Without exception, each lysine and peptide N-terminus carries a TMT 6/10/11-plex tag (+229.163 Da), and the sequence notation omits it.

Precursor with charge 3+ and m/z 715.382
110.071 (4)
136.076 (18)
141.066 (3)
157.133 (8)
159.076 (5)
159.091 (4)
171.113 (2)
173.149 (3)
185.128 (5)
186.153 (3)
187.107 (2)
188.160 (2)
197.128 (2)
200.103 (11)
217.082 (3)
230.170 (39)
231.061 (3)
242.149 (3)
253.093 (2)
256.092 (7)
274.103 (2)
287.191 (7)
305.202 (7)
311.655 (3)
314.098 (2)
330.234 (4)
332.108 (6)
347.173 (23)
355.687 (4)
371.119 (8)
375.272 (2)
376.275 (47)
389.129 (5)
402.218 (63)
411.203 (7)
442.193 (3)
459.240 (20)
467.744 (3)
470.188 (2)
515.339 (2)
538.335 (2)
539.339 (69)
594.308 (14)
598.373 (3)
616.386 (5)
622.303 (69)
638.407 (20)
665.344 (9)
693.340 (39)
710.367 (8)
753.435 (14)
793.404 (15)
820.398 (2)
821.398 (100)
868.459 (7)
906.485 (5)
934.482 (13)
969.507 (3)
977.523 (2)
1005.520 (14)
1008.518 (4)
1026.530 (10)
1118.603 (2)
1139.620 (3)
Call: GN[Deamidated]GYAQIAIGTDDVYK, probability 99%
Molecular formula: C90[13C]8H152N20[15N]2O31 | Calculated monoisotopic mass: 2143.1203 Da | Matched intensity: 86% | Source protein: lactoylglutathione lyase (KIW84_040171, A0A9D5AMM0) | Measured neutral mass: 2143.124 Da | Stretches of unproven order: none
Fragment ions: 136.076 = Y immonium, 141.066 = GT-H2O internal, 157.133 = IA-CO internal, 159.076 = GT internal, 171.113 = IG internal, 185.128 = IA internal, 200.103 = AQ internal, 217.082 = TD internal, 230.170 = cleaved tag, 231.061 = DD internal, 242.149 = QI internal, 256.092 = GTD-H2O internal, 274.103 = GTD internal, 287.191 = b1, 314.098 = TDD-H2O internal, 332.108 = TDD internal, 376.275 = y1, 389.129 = GTDD internal, 402.218 = b2, 459.240 = b3, 539.339 = y2, 594.308 = a4, 622.303 = b4, 638.407 = y3, 665.344 = a5, 693.340 = b5, 753.435 = y4, 793.404 = a6, 821.398 = b6, 868.459 = y5, 906.485 = a7, 934.482 = b7, 969.507 = y6, 977.523 = a8, 1005.520 = b8, 1008.518 = y7-H2O, 1026.530 = y7, 1118.603 = b9, 1139.620 = y8

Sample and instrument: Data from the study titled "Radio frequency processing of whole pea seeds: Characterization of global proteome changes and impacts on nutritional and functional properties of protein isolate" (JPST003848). Taxon: Lathyrus oleraceus subsp. oleraceus. Digestion protease: trypsin. Fragmentation: HCD; instrument: Q Exactive.